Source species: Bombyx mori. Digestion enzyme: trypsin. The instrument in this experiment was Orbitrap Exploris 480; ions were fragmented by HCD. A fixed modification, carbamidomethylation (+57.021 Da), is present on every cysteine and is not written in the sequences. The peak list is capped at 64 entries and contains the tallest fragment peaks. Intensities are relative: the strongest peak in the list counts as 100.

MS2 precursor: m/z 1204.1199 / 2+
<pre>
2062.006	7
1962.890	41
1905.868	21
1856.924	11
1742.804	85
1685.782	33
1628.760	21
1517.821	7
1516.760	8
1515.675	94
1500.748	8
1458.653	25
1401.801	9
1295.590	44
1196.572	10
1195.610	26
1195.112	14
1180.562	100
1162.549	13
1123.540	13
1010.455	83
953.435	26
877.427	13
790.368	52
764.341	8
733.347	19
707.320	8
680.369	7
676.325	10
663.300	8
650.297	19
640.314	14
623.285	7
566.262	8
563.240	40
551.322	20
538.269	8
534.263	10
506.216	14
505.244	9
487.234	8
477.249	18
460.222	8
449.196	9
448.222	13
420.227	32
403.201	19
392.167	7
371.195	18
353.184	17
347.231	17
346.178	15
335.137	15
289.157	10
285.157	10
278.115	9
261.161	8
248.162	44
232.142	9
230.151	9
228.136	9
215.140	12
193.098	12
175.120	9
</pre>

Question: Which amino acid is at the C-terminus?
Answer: Lysine (K).

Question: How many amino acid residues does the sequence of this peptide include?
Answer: It has 20 residues.

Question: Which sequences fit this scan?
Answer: ELQYEIDDRPQINLEGFVTK (0.99)

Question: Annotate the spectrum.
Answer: a_2 at 215.140; y_2-H2O at 230.151; y_2 at 248.162; y_3 at 347.231; b_3-H2O at 353.184; b_3 at 371.195; b_4 at 534.263; y_5 at 551.322; b_5 at 663.300; y_6 at 680.369; b_9 at 1162.549; precursor-H2O++ at 1195.112; precursor-NH3++ at 1195.610; y_12 at 1401.801; b_12 at 1500.748; b_15 at 1856.924

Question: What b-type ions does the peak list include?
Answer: b3, b4, b5, b9, b12 and b15.

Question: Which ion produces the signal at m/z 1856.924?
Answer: The ion at m/z 1856.924 is b_15, corresponding to the first 15 residues (ELQYEIDDRPQINLE), charge 1+.